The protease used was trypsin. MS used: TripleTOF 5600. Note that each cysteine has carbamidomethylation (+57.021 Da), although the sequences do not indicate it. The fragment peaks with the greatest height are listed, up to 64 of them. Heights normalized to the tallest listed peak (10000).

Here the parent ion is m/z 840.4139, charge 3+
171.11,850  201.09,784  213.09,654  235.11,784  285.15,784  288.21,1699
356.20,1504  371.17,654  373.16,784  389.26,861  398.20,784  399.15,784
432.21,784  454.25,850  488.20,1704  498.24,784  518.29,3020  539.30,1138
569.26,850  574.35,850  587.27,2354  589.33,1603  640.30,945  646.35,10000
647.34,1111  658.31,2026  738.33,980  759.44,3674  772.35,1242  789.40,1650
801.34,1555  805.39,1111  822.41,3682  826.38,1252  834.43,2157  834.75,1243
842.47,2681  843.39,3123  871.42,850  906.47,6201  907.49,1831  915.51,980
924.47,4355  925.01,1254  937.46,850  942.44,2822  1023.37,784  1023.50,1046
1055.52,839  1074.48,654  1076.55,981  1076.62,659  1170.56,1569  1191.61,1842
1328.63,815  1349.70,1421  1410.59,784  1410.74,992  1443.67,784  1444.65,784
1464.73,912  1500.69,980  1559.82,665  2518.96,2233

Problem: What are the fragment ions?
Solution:
ion	m/z
y2 +LR	288.21
y4 +ET	518.29
y5 +A	589.33
y6 +G	646.35
y7 +L	759.44
y8 +M[Oxidation]	906.47
y11 +DGI	1191.61
y13 +GT	1349.70
y15²⁺ +LD	789.40
b2 +AE	201.09
b5 +ATD	488.20
b6 +V	587.27
b7 +A	658.31
b8 +N	772.35
b9 +A	843.39
b10 +V	942.44
b11 +L	1055.52
b12 +D	1170.56
b14 +GT	1328.63
b15 +D	1443.67
b16 +G	1500.69
y8-CH4SO	842.47
b6-H2O	569.26
b7-H2O	640.30
parent-NH3³⁺	834.75
int. VA	171.11

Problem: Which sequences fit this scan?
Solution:
- AEATDVANAVLDGTDGIM[Oxidation]LGAETLR, probability 99%

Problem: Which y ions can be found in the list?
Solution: y2, y4, y5, y6, y7, y8, y11, y13 and y15.

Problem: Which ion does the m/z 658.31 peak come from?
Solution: m/z 658.31 corresponds to b7, i.e. the first 7 residues (AEATDVA), charge 1+.